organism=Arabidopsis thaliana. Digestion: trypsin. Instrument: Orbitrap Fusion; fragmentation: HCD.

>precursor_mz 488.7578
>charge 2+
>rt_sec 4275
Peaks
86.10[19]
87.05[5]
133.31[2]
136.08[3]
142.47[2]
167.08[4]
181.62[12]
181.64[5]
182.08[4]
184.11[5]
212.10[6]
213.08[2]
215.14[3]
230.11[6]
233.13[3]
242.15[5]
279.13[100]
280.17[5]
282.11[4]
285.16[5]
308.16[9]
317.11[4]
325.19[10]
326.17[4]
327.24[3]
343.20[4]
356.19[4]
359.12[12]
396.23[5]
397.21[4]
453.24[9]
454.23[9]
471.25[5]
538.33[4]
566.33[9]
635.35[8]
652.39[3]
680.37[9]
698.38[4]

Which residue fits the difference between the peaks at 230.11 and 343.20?
The two peaks differ by 113.09; this matches leucine or isoleucine (L/I), residue mass 113.08.

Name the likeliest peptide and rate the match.
QTLAGLNPY
Certainty: secure
Close rivals: none in contention

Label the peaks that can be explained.
* 279.13 = y2
* 86.10 = imm. L/I
* 325.19 = b3-H2O
* 566.33 = b6-H2O
* 680.37 = b7-H2O
* 453.24 = b5-H2O
* 454.23 = b5-NH3
* 230.11 = b2
* 212.10 = b2-H2O
* 471.25 = b5
* 87.05 = imm. N
* 285.16 = internal GLN
* 242.15 = internal LAG
* 396.23 = b4-H2O
* 343.20 = b3
* 397.21 = b4-NH3
* 356.19 = internal AGLN
* 326.17 = b3-NH3
* 182.08 = y1
* 698.38 = b7
* 136.08 = imm. Y
* 215.14 = internal TL
* 213.08 = b2-NH3

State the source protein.
Lipoxygenase 2, chloroplastic (LOX2, P38418), residues 403 to 411 (not unique: other genes encoding it, 4).

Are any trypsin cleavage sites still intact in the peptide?
Missed cleavages: none.